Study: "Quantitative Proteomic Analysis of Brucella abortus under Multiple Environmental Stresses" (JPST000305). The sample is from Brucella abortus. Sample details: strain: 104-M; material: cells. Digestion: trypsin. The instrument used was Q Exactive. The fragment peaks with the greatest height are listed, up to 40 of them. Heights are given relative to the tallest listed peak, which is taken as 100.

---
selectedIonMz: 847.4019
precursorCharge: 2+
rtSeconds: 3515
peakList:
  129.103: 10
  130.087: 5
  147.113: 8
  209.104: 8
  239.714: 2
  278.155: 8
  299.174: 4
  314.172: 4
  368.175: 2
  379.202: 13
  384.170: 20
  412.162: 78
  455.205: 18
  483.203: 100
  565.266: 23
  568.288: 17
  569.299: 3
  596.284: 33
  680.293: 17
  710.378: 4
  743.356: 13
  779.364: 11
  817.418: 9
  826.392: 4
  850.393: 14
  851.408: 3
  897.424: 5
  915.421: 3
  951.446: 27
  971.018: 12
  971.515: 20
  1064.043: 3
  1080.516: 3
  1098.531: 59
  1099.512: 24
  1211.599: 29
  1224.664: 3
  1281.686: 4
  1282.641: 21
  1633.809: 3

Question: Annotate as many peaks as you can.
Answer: 147.113 is y1 +K | 278.155 is y2 +M | 379.202 is y3 +T | 565.266 is y5 +GE | 680.293 is y6 +D | 779.364 is y7 +V | 850.393 is y8 +A | 951.446 is y9 +T | 1211.599 is y11 +IF | 1282.641 is y12 +A | 412.162 is b3 +[Gln->pyro-Glu]-QYH | 483.203 is b4 +A | 596.284 is b5 +I | 743.356 is b6 +F | 129.103 is y1-H2O | 130.087 is y1-NH3 | 1080.516 is y10-H2O | 826.392 is b7-H2O | 897.424 is b8-H2O | 384.170 is a3 | 455.205 is a4 | 568.288 is a5 | 209.104 is internal HA

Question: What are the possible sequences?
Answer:
* [Gln->pyro-Glu]-QYHAIFTAVDGETMK	99%